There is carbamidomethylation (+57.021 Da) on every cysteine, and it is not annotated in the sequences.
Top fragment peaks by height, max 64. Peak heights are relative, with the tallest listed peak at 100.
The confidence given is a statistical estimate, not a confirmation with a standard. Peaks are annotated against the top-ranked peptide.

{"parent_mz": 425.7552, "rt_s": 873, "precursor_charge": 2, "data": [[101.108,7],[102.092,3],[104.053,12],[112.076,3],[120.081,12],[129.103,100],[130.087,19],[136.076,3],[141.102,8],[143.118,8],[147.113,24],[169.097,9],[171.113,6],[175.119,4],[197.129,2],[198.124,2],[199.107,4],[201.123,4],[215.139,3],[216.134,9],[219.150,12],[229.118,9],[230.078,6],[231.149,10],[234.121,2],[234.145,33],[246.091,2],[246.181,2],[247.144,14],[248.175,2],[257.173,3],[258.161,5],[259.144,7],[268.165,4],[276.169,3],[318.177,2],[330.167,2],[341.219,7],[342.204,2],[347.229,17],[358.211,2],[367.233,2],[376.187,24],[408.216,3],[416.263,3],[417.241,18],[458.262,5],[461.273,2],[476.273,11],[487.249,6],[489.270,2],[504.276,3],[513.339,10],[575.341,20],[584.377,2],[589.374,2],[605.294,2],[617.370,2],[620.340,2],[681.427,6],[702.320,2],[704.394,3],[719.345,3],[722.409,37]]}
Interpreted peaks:
147.11 → y1 +K
234.15 → y2 +S
347.23 → y3 +I
476.27 → y4 +E
575.34 → y5 +V
722.41 → y6 +F
276.17 → b2 +KF
504.28 → b4 +VE
617.37 → b5 +I
704.39 → b6 +S
129.10 → y1-18
130.09 → y1-17
216.13 → y2-18
458.26 → y4-18
258.16 → b2-18
259.14 → b2-17
358.21 → b3-17
487.25 → b4-17
101.11 → a1
248.18 → a2
589.37 → a5
417.24 → p-17^2+
201.12 → internal IS
219.15 → internal FV-28
229.12 → internal VE
247.14 → internal FV
330.17 → internal EIS
342.20 → internal VEI
376.19 → internal FVE
489.27 → internal FVEI
120.08 → imm. F
Peptide call: KFVEISK 99%
Mods: none; Molecular formula: C40H67N9O11; Precursor mass error: -0.2 ppm; Matched intensity: 75%; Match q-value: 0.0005; Observed mass: 849.496 Da

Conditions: Protease used: trypsin. Run on Q Exactive HF, fragmented with HCD.